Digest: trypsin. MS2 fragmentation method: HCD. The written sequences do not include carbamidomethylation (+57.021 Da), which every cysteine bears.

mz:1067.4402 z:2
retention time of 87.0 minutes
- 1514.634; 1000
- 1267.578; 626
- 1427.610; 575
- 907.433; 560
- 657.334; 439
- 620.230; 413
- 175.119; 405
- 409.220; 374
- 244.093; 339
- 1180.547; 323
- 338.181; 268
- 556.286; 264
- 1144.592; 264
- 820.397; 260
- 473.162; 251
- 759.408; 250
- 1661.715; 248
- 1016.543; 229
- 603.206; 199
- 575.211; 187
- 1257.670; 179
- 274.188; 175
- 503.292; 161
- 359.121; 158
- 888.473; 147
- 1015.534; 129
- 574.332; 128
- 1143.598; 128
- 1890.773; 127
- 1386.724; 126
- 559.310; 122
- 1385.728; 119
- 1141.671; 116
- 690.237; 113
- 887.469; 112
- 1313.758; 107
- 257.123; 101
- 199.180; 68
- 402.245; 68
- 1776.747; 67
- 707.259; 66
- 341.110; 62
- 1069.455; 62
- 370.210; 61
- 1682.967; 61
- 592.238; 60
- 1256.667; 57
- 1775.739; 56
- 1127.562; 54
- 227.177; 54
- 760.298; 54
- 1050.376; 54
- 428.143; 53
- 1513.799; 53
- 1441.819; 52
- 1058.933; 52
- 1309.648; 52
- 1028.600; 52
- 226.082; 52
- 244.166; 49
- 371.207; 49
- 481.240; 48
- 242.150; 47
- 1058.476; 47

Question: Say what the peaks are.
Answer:
  175.119 y1 +R
  338.181 y2 +Y
  409.220 y3 +A
  556.286 y4 +F
  657.334 y5 +T
  820.397 y6 +Y
  907.433 y7 +S
  1180.547 y9 +LC
  1267.578 y10 +S
  1427.610 y11 +C
  1514.634 y12 +S
  1661.715 y13 +F
  1775.739 y14 +N
  1890.773 y15 +D
  244.093 b2 +NE
  359.121 b3 +D
  473.162 b4 +N
  620.230 b5 +F
  707.259 b6 +S
  226.082 b2-H2O
  341.110 b3-H2O
  603.206 b5-NH3
  690.237 b6-NH3
  1050.376 b9-NH3
  592.238 a5
  1058.933 precursor-NH3²⁺
  1776.747 y14 iso1

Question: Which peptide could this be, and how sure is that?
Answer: NEDNFSCSLCSYTFAYR
Probability: 0.99

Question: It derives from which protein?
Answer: Zinc finger E-box-binding homeobox 1 (ZEB1, P37275), residues 196 to 212.

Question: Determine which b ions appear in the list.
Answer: b2, b3, b4, b5 and b6.

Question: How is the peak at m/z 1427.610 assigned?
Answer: Peak m/z 1427.610 -> y11: the last 11 residues (CSLCSYTFAYR), charge 1+.

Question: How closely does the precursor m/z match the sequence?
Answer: The calculated m/z equals 1067.4357; accordingly, the error equals +4.2 ppm.